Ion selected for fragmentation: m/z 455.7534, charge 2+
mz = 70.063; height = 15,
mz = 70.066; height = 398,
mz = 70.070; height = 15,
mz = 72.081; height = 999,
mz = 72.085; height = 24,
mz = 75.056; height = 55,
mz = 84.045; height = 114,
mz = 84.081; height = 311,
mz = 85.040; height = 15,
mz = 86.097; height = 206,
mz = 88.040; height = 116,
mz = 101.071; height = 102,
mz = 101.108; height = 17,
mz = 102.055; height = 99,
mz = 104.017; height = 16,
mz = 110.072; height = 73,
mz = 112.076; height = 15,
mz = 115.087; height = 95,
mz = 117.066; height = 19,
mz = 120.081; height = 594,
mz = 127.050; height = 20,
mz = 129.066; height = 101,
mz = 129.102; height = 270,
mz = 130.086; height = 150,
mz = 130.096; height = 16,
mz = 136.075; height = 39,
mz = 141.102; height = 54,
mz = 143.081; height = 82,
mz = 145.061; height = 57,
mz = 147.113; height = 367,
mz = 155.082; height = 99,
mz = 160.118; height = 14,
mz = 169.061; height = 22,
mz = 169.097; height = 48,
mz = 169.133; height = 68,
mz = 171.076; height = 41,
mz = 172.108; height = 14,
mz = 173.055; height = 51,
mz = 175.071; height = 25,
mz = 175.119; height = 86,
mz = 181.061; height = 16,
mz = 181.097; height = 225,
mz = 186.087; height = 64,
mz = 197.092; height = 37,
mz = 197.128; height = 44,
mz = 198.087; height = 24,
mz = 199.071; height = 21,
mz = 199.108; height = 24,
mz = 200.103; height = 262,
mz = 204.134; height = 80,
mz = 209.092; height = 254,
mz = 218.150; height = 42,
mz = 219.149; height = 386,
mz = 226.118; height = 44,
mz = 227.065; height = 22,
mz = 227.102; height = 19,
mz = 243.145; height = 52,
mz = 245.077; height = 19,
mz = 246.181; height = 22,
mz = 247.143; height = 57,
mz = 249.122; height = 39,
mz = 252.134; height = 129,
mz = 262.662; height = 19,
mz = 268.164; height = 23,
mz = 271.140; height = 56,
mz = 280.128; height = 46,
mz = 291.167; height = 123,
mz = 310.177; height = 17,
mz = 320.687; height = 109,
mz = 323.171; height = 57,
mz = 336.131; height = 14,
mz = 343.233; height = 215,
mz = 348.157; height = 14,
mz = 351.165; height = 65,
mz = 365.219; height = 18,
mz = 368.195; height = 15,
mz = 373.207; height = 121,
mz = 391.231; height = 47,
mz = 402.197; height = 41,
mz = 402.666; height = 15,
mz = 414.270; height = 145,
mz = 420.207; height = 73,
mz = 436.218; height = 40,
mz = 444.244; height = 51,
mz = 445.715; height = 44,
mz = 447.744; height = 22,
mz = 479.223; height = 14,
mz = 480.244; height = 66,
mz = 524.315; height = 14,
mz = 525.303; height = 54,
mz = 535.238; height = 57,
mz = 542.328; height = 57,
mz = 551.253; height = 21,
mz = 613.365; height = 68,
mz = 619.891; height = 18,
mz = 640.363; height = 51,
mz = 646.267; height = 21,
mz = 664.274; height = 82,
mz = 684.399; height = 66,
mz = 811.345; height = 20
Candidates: {"EPAAQAPVK": "very high, 99%"}
Calculated mass: 909.4920 Da | Precursor mass error: +0.3 ppm | Cleavages seen: 8 of 8 | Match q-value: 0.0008
Peaks accounted for:
immonium P	70.066
immonium V	72.081
immonium E-H2O	84.045
immonium K-NH3	84.081
immonium Q	101.071
immonium K	101.108
a1	102.055
y1-H2O	129.102
y1-NH3	130.086
y1	147.113
a2	199.108
b2-H2O	209.092
b2	227.102
y2	246.181
internal APV	268.164
internal AAQ	271.140
b3-H2O	280.128
y3	343.233
b4-H2O	351.165
y8 2+	391.231
y4	414.270
b5-H2O	479.223
y5-NH3	525.303
y5	542.328
y6	613.365
y7	684.399

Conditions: Taxon: Homo sapiens. Recorded for this sample: material: brain tissue, Brodmann area 39; extract: sarkosyl-insoluble fraction; clinical group: progressive supranuclear palsy. The protease here was trypsin. Instrument: Q Exactive HF; fragmentation: HCD.